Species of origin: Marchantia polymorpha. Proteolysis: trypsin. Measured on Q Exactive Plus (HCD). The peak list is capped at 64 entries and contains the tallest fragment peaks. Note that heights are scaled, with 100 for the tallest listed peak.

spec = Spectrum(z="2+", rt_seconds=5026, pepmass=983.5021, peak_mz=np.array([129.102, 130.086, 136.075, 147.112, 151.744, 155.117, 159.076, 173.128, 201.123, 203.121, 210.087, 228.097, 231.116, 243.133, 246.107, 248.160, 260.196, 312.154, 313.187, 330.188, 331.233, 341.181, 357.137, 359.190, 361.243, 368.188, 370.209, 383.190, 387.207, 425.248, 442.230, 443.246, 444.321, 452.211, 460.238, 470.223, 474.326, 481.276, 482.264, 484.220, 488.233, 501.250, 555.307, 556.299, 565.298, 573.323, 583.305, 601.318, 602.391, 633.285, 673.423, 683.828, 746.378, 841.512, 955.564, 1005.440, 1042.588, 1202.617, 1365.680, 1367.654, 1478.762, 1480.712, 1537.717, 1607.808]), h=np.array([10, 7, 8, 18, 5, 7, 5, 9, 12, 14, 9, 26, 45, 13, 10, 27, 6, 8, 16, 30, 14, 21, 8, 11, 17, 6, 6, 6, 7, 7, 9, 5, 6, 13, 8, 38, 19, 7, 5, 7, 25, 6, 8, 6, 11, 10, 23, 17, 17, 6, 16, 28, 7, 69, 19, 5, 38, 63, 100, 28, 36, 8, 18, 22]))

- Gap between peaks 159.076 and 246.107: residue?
  The peaks are 87.031 apart, matching serine (S) with residue mass 87.032.

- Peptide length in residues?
  Residues: 18.

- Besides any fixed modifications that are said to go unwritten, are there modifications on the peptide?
  Yes, the following: carbamidomethylation on C8.

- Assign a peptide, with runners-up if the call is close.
  GTSIEIYC[Carbamidomethyl]SNPAAQLLTK (0.99)

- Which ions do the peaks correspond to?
  y1-18 129.102, y1-17 130.086, Imm-Y 136.075, y1 147.112, b2 159.076, int SI-28 173.128, int SI 201.123, b3-18 228.097, int IE 243.133, b3 246.107, y2 248.160, int AQL 313.187, b4-18 341.181, b4 359.190, y3 361.243, int SIEI 443.246, a5 460.238, b5-18 470.223, y4 474.326, int PAAQL 481.276, b5 488.233, a6 573.323, b6-18 583.305, b6 601.318, y5 602.391, y6 673.423, b7-18 746.378, y8 841.512, y10 1042.588, y11 1202.617, y12 1365.680, y13 1478.762, y14 1607.808

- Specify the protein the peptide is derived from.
  Flavodoxin-like domain-containing protein (AXG93_1052s1090, A0A176VWM7), residues 216 to 233 (not unique: other genes encoding it, 1).